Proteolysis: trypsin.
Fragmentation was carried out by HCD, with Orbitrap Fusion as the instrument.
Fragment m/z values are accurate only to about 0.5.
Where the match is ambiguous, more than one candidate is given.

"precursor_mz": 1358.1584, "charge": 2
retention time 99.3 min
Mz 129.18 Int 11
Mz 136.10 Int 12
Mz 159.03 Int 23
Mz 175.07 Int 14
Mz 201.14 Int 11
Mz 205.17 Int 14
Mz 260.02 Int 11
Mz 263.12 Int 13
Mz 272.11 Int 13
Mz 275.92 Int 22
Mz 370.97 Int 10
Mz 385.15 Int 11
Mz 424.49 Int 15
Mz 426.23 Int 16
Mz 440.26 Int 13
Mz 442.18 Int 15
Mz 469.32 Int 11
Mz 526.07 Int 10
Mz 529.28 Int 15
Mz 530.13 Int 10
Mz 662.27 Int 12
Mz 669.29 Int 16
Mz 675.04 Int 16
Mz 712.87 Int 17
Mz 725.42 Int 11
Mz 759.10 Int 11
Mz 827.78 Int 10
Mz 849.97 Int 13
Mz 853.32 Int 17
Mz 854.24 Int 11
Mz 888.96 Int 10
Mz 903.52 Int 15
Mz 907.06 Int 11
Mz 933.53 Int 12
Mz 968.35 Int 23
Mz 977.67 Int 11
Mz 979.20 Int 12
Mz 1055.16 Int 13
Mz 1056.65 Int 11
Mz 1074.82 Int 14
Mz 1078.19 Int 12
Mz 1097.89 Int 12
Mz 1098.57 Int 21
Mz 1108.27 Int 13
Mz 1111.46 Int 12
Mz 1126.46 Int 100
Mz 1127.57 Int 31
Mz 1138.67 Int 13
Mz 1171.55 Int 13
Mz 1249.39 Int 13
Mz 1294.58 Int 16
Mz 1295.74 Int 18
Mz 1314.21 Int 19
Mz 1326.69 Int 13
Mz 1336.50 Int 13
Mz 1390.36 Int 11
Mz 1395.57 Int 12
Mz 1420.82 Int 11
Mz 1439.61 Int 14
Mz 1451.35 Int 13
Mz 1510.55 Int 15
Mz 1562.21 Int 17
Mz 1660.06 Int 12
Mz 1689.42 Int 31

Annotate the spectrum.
{"imm W": 159.03, "y1": 205.17, "b2": 263.12, "y2": 275.92, "y5": 662.27, "b7": 853.32, "b7 13C": 854.24, "y8": 903.52, "b18++": 907.06, "b8": 968.35, "a10": 1098.57, "b10-H2O": 1108.27, "b10": 1126.46, "b10 13C": 1127.57, "b12": 1294.58, "b13": 1395.57, "b14": 1510.55}

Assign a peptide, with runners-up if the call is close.
YVLTGRYDSAPATDGSGTALGWTVAW (confidence 0.99)

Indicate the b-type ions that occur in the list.
b2, b7, b8, b10, b12, b13, b14 and b18.